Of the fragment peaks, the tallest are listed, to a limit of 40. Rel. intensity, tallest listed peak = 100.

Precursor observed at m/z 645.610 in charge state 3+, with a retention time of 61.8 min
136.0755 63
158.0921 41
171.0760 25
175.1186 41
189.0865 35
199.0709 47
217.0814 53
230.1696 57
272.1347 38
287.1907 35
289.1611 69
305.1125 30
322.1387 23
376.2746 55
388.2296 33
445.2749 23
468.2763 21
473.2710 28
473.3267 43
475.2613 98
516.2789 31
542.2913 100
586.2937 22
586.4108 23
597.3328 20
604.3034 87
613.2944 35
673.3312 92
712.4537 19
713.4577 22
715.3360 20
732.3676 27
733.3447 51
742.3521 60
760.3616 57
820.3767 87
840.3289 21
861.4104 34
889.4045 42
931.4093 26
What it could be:
- [TMT6plex]-GWS[Phospho]MSEQSEESVGGR (0.98)
PTMs: a TMT 6/10/11-plex tag on the N-terminus and phosphorylation on S3 | Monoisotopic mass: 1933.8080 Da | Explained intensity: 69% | Bond coverage: 9 of 14 | Protein: LIM domain and actin-binding protein 1 (LIMA1, Q9UHB6) | Location: 615-629 | Species: Homo sapiens
Peak labels:
mz,ion
158.09,y1-NH3
175.12,y1
189.09,SE-CO internal
199.07,SE-H2O internal
217.08,SE internal
230.17,tag ion
272.13,y3-NH3
287.19,b1
289.16,y3
388.23,y4
445.27,a2
473.27,b2
475.26,y5
542.29,b3-H3PO4
586.29,y6-H2O
604.30,y6
673.33,b4-H3PO4
715.34,y7-H2O
733.34,y7
760.36,b5-H3PO4
820.38,y8
840.33,b5-H2O
889.40,b6-H3PO4
931.41,y9-NH3

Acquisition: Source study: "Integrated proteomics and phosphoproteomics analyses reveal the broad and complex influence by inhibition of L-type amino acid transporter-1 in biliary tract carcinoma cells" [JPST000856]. The specimen is from Homo sapiens. The sample: strain: KKU-213; material: biliary tract cancer cells; extract: IMAC phosphopeptide enrichment. Protein digestion was performed with trypsin. Spectra from Q Exactive.